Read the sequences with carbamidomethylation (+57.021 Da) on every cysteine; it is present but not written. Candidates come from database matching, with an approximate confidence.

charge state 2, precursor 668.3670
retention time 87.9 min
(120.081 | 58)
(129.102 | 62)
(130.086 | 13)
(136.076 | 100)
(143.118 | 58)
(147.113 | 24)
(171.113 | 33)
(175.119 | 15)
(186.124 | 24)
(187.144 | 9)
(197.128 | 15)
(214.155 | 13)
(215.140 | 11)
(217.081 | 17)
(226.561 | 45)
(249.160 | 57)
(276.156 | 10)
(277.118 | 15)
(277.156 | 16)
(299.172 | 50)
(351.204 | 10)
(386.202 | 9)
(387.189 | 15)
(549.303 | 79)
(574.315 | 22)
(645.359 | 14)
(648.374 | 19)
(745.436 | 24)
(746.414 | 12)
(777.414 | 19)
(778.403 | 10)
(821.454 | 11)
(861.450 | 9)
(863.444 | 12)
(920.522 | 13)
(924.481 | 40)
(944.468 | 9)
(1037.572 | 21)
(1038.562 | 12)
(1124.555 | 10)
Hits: {"GIQLFEVPTGFK": "confident, 99%"}
Modifications: none
Formula: C64H98N14O17
Explained intensity: 55%
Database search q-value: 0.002
Protein's organism: Fervidobacterium pennivorans
Neutral mass: 1334.719 Da
Explained peaks:
* 147.113 = y1 +K
* 351.204 = y3 +GF
* 549.303 = y5 +PT
* 648.374 = y6 +V
* 777.414 = y7 +E
* 924.481 = y8 +F
* 1037.572 = y9 +L
* 171.113 = b2 +GI
* 299.172 = b3 +Q
* 129.102 = y1-H2O
* 130.086 = y1-NH3
* 277.156 = y2-NH3
* 574.315 = y10-H2O++
* 143.118 = a2
* 197.128 = int VP
* 277.118 = int FE
* 120.081 = immonium F

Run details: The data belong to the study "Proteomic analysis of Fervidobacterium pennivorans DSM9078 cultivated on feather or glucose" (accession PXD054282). The sample material stems from Fervidobacterium pennivorans DSM 9078. Experimental condition: strain: DSM 9078; genome: CP003260. The proteins underwent trypsin digestion. The instrument was Orbitrap Exploris 480.